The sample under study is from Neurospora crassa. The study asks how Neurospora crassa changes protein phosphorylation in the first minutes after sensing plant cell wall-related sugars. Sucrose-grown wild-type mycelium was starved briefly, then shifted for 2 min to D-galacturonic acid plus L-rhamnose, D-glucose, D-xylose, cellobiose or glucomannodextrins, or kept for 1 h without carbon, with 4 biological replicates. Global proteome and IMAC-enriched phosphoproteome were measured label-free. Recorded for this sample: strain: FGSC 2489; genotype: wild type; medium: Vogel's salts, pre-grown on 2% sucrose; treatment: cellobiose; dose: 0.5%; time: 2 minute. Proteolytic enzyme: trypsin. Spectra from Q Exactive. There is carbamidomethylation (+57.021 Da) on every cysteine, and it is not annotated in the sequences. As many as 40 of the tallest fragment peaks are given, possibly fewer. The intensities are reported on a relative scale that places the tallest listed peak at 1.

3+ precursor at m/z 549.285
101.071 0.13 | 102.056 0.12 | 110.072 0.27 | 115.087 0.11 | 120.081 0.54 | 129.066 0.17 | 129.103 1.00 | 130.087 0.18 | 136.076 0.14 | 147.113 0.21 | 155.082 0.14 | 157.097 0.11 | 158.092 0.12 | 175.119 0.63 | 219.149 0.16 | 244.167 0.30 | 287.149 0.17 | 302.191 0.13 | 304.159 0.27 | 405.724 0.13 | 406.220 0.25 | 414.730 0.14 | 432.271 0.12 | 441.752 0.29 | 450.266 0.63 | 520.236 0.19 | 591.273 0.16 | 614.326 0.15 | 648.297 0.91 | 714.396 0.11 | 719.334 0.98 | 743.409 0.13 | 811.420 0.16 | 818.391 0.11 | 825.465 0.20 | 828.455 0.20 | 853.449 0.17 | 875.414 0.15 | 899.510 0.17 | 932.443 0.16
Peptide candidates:
- FRKPGQGGVAGASEER	near certain
Formula: C69H112N24O23; Monoisotopic mass: 1644.8332 Da; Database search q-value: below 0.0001; Source protein: Pre-mRNA-splicing factor cwc15 (NCU00335, Q7RZM9); Protein positions: 36-51
Peaks accounted for: Imm-Q 101.071, Imm-E 102.056, Imm-F 120.081, internal AG 129.066, internal GV-CO 129.103, internal PG 155.082, internal GV 157.097, y1-NH3 158.092, y1 175.119, b2-NH3 287.149, y2 304.159, b8-H2O 2+ 405.724, b8-NH3 2+ 406.220, b8 2+ 414.730, b3 432.271, y4 520.236, y5 591.273, y6 648.297, b6 714.396, y7 719.334, b8-NH3 811.420, y8 818.391, b8 828.455, y9 875.414, y10 932.443